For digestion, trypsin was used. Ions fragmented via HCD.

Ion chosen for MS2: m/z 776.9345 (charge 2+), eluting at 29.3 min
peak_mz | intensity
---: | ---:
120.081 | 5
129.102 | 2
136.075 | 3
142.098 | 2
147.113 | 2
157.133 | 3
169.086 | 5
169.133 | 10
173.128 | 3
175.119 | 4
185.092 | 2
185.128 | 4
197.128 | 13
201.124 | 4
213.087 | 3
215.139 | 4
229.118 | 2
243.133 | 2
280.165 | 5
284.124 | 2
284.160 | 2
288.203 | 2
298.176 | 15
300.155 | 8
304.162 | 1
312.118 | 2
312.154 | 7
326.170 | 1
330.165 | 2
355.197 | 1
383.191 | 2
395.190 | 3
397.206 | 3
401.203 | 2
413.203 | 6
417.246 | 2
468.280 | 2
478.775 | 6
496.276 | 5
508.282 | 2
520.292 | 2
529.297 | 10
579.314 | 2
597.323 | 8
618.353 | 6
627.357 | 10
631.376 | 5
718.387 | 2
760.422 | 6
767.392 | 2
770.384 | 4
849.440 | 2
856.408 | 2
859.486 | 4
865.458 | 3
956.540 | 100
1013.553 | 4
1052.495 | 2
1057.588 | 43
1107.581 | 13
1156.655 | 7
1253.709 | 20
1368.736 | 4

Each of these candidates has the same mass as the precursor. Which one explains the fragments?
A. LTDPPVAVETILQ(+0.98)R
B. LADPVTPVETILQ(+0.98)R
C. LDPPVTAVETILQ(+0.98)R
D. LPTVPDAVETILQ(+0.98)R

LADPVTPVETILQ(+0.98)R, choice B. Matching b and y ions: 8 for A, 19 for B, 8 for C and 6 for D.

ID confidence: 0.99
Fragment assignments: a2 at 157.133 | internal PV-CO at 169.133 | internal VT-CO at 173.128 | y1 at 175.119 | internal DP-CO at 185.092 | b2 at 185.128 | internal PV at 197.128 | internal VT at 201.124 | internal DP at 213.087 | internal TI at 215.139 | internal VE at 229.118 | internal LQ(+0.98) at 243.133 | internal PVT-H2O at 280.165 | internal ADP at 284.124 | internal PVT at 298.176 | b3 at 300.155 | y2 at 304.162 | internal DPV at 312.154 | internal PVE at 326.170 | internal VET at 330.165 | internal ADPV at 383.191 | b4 at 397.206 | internal DPVT at 413.203 | y3 at 417.246 | a5 at 468.280 | y8(2+) at 478.775 | b5 at 496.276 | y9-H2O(2+) at 520.292 | y9(2+) at 529.297 | b6-H2O at 579.314 | b6 at 597.323 | y11-H2O(2+) at 618.353 | y11(2+) at 627.357 | y5 at 631.376 | y6 at 760.422 | y7 at 859.486 | y8 at 956.540 | y9 at 1057.588 | y10 at 1156.655 | y11 at 1253.709 | y12 at 1368.736